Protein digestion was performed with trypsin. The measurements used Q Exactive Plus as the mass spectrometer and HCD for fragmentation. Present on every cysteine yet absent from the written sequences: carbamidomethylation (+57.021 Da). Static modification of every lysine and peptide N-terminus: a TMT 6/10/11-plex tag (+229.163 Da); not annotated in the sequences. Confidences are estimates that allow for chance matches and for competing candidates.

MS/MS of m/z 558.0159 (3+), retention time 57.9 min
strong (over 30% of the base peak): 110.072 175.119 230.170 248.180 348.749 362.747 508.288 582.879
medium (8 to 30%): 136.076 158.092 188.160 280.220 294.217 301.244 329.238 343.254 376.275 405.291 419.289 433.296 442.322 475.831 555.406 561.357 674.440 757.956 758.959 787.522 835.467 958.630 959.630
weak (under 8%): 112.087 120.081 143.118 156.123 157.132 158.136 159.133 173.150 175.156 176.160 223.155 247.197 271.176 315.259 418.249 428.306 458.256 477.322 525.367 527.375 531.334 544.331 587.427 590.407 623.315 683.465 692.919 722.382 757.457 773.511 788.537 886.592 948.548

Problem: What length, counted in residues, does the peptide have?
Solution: Residue count: 10.

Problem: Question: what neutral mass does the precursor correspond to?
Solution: Subtract 1.00728 from the m/z and multiply the result by 3: 1671.026 Da.

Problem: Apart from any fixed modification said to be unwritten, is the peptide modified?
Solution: No reportable modification.

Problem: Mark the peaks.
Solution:
y1 +R 175.119
y4 +YGL 508.288
y5 +D 623.315
y6 +V 722.382
y7 +L 835.467
y8 +I 948.548
b1 +K 587.427
b1^2+ 294.217
b2^2+ +H 362.747
b3^2+ +I 419.289
b4^2+ +L 475.831
b5^2+ +V 525.367
b6^2+ +D 582.879
b8^2+ +YG 692.919
y1-NH3 158.092
y2-NH3 271.176
immonium H 110.072
immonium R-NH3 112.087
immonium Y 136.076
tag ion 230.170

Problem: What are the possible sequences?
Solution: KHILVDYGLR (confidence 0.99)

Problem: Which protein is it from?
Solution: Acetyl-CoA carboxylase 2 (Acacb, E9Q4Z2), residues 1440 to 1449.

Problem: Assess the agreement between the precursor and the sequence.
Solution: theoretical_mz=558.0152; error=+1.3 ppm.

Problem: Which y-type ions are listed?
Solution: y1, y4, y5, y6, y7 and y8.